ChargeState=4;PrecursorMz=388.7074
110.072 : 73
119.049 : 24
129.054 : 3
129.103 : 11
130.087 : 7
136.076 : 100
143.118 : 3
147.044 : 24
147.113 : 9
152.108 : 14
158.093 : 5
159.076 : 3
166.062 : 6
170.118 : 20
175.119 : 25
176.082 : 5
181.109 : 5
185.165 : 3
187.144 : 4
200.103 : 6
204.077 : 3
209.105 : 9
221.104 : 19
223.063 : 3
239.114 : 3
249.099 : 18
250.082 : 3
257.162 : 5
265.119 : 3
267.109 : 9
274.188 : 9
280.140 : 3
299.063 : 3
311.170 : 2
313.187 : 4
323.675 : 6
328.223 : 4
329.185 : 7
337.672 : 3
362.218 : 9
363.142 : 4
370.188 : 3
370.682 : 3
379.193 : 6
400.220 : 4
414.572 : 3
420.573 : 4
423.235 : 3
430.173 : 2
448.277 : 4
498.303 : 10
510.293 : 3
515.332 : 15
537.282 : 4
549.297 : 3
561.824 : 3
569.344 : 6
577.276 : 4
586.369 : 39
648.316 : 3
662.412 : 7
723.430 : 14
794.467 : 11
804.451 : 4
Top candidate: YEHNK[hydroxyisobutyryl]AHAQLVR 0.85
Elemental formula: C68H106N22O20; Calculated monoisotopic mass: 1550.7954 Da; Error: +3.3 ppm; Intensity explained: 64%; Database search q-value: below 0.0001; Protein: Guanine nucleotide-binding protein G(q) subunit alpha (Gnaq, P21279); Taxon: Mus musculus; Order not fixed by the main ion series: Y1-E2, N4-K5, Q9-L10
Fragment ions: 136.076 (Imm-Y), 110.072 (Imm-H), 586.369 (y5), 175.119 (y1), 249.099 (internal EH-H2O), 515.332 (y4), 723.430 (y6), 794.467 (y7), 498.303 (y4-NH3), 274.188 (y2), 267.109 (internal EH), 362.218 (y6(2+)), 209.105 (internal AH), 329.185 (internal NK[hydroxyisobutyryl]), 569.344 (y5-NH3), 200.103 (internal AQ), 257.162 (y2-NH3), 181.109 (internal AH-CO), 158.093 (y1-NH3), 420.573 (y10(3+)), 313.187 (internal AQL), 537.282 (internal HNK[hydroxyisobutyryl]A), 400.220 (internal NK[hydroxyisobutyryl]A), 423.235 (internal K[hydroxyisobutyryl]AH), 561.824 (y9(2+)), 239.114 (internal EH-CO), 280.140 (internal AHA), 265.119 (a2), 430.173 (b3)

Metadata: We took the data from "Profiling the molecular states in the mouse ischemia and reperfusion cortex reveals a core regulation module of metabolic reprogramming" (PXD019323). Sample species: Mus musculus. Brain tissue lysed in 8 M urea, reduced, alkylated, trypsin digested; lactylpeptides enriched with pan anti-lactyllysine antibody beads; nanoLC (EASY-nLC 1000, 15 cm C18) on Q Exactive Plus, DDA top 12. Proteins were subjected to digestion with trypsin. Spectra were acquired by HCD fragmentation; the instrument was Q Exactive Plus.